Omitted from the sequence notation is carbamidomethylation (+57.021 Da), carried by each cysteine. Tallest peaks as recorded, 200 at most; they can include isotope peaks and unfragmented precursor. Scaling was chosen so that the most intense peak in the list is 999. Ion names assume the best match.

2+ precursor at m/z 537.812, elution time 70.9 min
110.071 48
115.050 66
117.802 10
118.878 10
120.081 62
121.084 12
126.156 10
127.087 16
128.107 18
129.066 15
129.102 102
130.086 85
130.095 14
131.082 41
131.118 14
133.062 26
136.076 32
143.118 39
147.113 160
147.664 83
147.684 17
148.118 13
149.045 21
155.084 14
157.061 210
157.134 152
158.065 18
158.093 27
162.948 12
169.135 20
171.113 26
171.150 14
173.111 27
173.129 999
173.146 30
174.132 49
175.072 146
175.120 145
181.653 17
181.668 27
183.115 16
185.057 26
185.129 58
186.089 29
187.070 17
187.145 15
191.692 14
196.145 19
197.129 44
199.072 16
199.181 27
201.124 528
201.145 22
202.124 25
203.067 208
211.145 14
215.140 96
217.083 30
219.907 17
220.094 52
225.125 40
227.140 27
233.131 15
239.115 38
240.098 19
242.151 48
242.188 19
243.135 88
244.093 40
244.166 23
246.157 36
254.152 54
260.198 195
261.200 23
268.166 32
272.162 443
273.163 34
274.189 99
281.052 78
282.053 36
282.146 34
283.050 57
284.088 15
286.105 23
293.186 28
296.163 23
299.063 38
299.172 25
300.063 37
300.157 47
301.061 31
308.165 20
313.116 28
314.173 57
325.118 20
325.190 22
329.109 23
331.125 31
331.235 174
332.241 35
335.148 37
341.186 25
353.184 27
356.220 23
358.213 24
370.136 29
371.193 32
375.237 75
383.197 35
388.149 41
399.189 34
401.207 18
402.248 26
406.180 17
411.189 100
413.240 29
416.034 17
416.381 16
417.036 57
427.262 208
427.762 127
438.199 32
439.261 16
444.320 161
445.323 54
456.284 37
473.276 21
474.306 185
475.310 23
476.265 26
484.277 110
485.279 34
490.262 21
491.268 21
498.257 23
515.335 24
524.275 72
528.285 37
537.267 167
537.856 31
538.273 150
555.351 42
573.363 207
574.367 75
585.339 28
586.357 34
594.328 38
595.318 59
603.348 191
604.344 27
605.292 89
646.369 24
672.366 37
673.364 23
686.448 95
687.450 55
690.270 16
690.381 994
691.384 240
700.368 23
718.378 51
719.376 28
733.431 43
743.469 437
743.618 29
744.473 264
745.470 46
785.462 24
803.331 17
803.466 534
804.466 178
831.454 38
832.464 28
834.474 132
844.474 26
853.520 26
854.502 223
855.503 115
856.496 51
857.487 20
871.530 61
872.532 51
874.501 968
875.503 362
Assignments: y1+ +R 175.120, y2+ +V 274.189, y3+ +T 375.237, y4+ +V 474.306, y5+ +E 603.348, y6+ +S 690.381, y7+ +L 803.466, y8+ +A 874.501, b2+ +SL 201.124, b3+ +A 272.162, y1-NH3+ 158.093, y3-NH3+ 358.213, y5-H2O+ 585.339, y6-H2O+ 672.366, y7-H2O+ 785.462, y8-H2O+ 856.496, b2-H2O+ 183.115, b3-H2O+ 254.152, a2+ 173.129, a3+ 244.166, internal-LA-CO 157.134, internal-LA 185.129, internal-SE-H2O 199.072, internal-SE 217.083, internal-ALSE 401.207, a2+ isotope 174.132, b3+ isotope 273.163, y4+ isotope 475.310, y6-H2O+ isotope 673.364, y6+ isotope 691.384, y7+ isotope 804.466, y8+ isotope 875.503
Proposed peptide: SLALSEVTVR - very high
PTMs: none | Chemical formula: C46H83N13O16 | Calculated monoisotopic mass: 1073.6081 Da | Share of listed intensity explained: 45% | Protein match: Peptidase M20 domain-containing protein 2 (amiB1, L7N690) | Taxon: Mycobacterium tuberculosis | Precursor neutral mass: 1073.609 Da
Likely interfering peptide: SDQGLELALK, 2+, precursor 537.30. Ions: y1+ 147.113, b2+ 203.067, y2+ 260.198, b3+ 331.125, y3+ 331.235, b4+ 388.149, y4+ 444.320, y5+ 573.363, y6+ 686.448, y7+ 743.469, y8+ 871.530

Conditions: Sample: Mycobacterium tuberculosis H37Rv. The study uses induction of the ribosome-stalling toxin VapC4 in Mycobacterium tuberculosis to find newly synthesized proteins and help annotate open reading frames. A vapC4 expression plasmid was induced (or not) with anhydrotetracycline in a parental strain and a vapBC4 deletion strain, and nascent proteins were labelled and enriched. The proteins underwent trypsin digestion. These spectra were measured on Orbitrap Eclipse.